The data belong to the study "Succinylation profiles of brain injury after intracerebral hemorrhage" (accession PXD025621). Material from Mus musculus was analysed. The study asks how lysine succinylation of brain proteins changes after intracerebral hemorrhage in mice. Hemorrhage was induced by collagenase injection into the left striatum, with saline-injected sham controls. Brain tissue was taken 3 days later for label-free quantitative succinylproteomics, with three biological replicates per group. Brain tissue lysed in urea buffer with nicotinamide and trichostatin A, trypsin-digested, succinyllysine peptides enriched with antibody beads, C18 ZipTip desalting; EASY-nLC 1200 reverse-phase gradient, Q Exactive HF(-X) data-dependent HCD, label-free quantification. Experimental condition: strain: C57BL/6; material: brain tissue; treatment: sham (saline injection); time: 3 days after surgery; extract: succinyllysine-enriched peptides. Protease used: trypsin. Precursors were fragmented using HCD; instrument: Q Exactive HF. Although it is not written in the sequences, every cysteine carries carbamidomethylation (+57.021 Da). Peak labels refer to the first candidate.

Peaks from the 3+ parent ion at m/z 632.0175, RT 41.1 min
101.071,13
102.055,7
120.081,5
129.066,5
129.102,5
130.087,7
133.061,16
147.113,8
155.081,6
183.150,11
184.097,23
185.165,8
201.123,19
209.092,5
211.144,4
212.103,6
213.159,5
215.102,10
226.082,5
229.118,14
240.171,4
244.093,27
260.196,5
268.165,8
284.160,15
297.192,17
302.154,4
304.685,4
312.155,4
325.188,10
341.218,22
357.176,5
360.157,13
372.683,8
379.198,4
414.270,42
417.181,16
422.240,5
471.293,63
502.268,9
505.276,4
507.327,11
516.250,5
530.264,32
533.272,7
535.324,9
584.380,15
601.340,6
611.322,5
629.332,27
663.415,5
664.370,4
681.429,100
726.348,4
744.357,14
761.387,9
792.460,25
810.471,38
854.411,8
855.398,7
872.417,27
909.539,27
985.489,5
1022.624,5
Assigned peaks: 101.07 = imm(Q), 102.06 = imm(E), 129.10 = y1-18, 130.09 = y1-17, 147.11 = y1, 155.08 = internal GP, 183.15 = internal PL-28, 185.17 = internal LV-28, 201.12 = a1, 209.09 = b3^2, 211.14 = internal PL, 212.10 = internal GPG, 213.16 = internal LV, 215.10 = internal VD, 229.12 = internal VE, 244.09 = internal DQ, 260.20 = y2, 268.17 = internal PLG, 302.15 = internal MGL, 325.19 = internal LGPG, 341.22 = y7^2, 357.18 = internal DQL, 360.16 = b2, 372.68 = b6^2, 414.27 = y4, 417.18 = b3, 422.24 = internal PLGPG, 471.29 = y5, 502.27 = a4, 530.26 = b4, 535.32 = internal PLGPGI, 584.38 = y6, 601.34 = a5, 611.32 = b5-18, 629.33 = b5, 681.43 = y7, 726.35 = b6-18, 744.36 = b6, 792.46 = y8-18, 810.47 = y8, 854.41 = b7-18, 855.40 = b7-17, 872.42 = b7, 909.54 = y9, 1022.62 = y10
What it could be:
#1 K[Succinyl]MGLVDQLVEPLGPGIK 0.99
Molecular formula: C85H144N20O26S
Error: +1.3 ppm
Backbone bonds with an ion: 14 of 16
Species: Mus musculus
Order taken from the database: K1-M2, P14-G15